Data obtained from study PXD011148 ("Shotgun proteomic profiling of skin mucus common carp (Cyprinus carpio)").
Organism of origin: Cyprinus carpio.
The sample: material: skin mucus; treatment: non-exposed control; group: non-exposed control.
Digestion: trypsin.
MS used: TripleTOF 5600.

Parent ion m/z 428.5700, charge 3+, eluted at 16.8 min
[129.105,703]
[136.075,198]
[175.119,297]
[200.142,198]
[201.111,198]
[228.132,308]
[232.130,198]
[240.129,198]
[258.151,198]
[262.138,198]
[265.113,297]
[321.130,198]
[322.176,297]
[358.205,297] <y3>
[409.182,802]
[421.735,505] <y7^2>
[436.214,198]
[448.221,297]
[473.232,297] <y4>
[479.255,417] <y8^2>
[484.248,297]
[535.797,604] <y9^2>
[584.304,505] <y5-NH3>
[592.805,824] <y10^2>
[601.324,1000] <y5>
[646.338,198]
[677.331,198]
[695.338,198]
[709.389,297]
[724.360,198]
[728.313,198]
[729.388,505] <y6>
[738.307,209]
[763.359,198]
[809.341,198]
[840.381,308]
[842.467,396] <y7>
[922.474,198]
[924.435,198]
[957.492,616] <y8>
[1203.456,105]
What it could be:
- VNLDLQKDNPK - 99%
Mods: none | Molecular formula: C55H94N16O19 | Bond coverage: 8 of 10 | Precursor neutral mass: 1282.688 Da